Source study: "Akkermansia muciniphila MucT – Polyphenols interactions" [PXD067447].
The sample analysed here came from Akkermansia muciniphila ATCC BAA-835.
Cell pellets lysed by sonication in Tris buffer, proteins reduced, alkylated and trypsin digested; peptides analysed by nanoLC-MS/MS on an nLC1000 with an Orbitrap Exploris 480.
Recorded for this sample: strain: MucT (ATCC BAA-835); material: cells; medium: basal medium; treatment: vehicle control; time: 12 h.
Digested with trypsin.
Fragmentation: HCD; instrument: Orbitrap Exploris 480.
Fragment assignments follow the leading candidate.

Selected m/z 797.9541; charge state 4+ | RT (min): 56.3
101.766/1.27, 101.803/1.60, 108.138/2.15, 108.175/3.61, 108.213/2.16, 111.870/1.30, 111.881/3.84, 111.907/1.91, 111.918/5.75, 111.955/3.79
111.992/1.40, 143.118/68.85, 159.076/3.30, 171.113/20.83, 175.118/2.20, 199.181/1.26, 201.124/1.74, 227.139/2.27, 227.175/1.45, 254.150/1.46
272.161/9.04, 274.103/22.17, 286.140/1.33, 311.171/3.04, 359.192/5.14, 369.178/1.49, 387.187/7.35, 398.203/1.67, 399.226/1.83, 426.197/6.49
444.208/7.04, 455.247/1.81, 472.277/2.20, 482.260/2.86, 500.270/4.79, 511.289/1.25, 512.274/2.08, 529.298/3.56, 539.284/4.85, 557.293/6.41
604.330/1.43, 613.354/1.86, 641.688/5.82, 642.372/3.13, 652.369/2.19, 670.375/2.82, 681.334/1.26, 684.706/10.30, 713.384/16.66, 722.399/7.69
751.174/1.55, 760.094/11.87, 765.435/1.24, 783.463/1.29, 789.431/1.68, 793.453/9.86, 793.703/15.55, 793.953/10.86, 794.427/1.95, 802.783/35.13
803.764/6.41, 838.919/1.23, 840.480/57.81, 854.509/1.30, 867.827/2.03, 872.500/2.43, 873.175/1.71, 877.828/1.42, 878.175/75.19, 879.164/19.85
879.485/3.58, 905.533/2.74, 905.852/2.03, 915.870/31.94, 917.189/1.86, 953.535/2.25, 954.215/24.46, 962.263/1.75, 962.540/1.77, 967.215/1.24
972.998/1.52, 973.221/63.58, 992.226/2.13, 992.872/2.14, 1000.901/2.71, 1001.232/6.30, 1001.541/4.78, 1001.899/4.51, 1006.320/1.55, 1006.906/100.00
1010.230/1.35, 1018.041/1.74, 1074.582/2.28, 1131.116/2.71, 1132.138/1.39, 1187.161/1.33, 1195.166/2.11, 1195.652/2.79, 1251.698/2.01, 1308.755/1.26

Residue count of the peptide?
It has 28 residues.

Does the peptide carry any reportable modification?
No modification to report.

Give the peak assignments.
  175.118 y1 +R
  681.334 y6
  794.427 y7 +L
  713.384 y12^2+
  641.688 y16^3+
  684.706 y17^3+ +E
  722.399 y18^3+ +L
  760.094 y19^3+ +L
  802.783 y20^3+ +Q
  840.480 y21^3+ +L
  878.175 y22^3+ +L
  915.870 y23^3+ +I
  954.215 y24^3+ +D
  973.221 y25^3+ +G
  1006.906 y26^3+ +T
  171.113 b2 +GI
  272.161 b3 +T
  444.208 b5 +GD
  557.293 b6 +I
  670.375 b7 +L
  783.463 b8 +L
  953.535 y16-17^2+
  1018.041 y17-17^2+
  1074.582 y18-17^2+
  1131.116 y19-17^2+
  1195.166 y20-17^2+
  1251.698 y21-17^2+
  254.150 b3-18
  311.171 b4-18
  426.197 b5-18
  539.284 b6-18
  652.369 b7-18
  143.118 a2
  529.298 a6
  793.453 precursor-18^4+
  793.703 precursor-17^4+
  159.076 TG internal
  199.181 IL-28 internal
  227.175 IL internal
  274.103 TGD internal
  286.140 GDI internal
  387.187 ITGD internal
  399.226 GDIL internal
  793.953 precursor-17^4+ M+1

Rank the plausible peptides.
GITGDILLQLLELRLDNVVYRLGFSNTR
Chance of being right: 0.99
Close rivals: none

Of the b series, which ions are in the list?
b2, b3, b5, b6, b7 and b8.

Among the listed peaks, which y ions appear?
y1, y6, y7, y12, y16, y17, y18, y19, y20, y21, y22, y23, y24, y25 and y26.